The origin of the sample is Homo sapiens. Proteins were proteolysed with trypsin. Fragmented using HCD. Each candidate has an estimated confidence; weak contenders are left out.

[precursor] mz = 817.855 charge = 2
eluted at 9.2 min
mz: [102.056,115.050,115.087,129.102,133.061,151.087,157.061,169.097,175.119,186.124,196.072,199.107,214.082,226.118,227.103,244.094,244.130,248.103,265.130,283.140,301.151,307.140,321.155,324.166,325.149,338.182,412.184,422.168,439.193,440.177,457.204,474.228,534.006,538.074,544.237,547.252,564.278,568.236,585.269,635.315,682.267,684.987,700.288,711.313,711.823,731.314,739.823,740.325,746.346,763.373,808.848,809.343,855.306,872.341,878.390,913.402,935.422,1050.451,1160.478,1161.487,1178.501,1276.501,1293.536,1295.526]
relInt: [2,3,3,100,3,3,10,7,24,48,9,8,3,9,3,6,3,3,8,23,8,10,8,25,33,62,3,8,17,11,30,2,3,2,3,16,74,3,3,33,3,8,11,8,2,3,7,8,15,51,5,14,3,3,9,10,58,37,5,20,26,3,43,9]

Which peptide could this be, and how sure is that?
#1 [Acetyl]-NGKDQDGDQAPEYR, probability 99%

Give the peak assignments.
102.056 = imm(E); 157.061 = b1; 169.097 = int AP; 175.119 = y1; 186.124 = int GK; 196.072 = b2-H2O; 199.107 = int PE-CO; 214.082 = b2; 227.103 = int PE; 244.094 = int DQ; 244.130 = int KD; 301.151 = int GKD; 321.155 = y2-NH3; 324.166 = b3-H2O; 325.149 = b3-NH3; 338.182 = y2; 412.184 = int DQAP; 439.193 = b4-H2O; 440.177 = b4-NH3; 457.204 = b4; 547.252 = y4-NH3; 564.278 = y4; 568.236 = b5-NH3; 585.269 = b5; 635.315 = y5; 700.288 = b6; 711.313 = y12(2+); 731.314 = y13-NH3(2+); 739.823 = y13(2+); 740.325 = y13(2+)+i; 746.346 = y6-NH3; 763.373 = y6; 808.848 = p-H2O(2+); 809.343 = p-NH3(2+); 855.306 = b8-NH3; 872.341 = b8; 935.422 = y8; 1050.451 = y9; 1161.487 = y10-NH3; 1178.501 = y10; 1276.501 = y11-NH3; 1293.536 = y11

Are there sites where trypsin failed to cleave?
After K3; 1 in total.

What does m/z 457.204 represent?
The peak at m/z 457.204 is b4: the first 4 residues (NGKD), charge 1+.

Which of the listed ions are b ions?
b1, b2, b4, b5, b6 and b8.

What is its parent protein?
Myelin-oligodendrocyte glycoprotein (MOG, Q16653), residues 82 to 95.